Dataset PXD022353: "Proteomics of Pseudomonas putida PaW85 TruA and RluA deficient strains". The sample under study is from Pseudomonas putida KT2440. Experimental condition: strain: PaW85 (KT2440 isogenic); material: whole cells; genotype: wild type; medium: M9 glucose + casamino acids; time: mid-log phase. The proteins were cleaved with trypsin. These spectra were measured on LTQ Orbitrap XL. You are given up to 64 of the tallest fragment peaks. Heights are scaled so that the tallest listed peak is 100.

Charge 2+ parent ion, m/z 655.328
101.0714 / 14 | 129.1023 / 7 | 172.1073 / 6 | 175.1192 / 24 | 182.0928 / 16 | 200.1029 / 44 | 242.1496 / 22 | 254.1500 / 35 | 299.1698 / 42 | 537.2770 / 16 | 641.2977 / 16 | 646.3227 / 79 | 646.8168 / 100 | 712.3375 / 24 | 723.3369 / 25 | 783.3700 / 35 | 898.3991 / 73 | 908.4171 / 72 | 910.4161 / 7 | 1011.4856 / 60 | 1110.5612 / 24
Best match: QAVIDAAHEAER, secure
Modifications: none
Chemical formula: C54H88N18O20
Calculated mass: 1308.6422 Da
Matched intensity: 75%
Cleavages seen: 7 of 11
Protein match: DNA helicase-related protein (PP_3691, Q88GN0)
Order not fixed by the main ion series: Q1-A2, H8-E11
Peaks accounted for:
precursor-NH3^2 646.8168
precursor-H2O^2 646.3227
y8 898.3991
y9 1011.4856
b2 200.1029
b3 299.1698
y7 783.3700
y1 175.1192
y10 1110.5612
y6 712.3375
b2-H2O 182.0928
y5 641.2977
a1 101.0714
a2 172.1073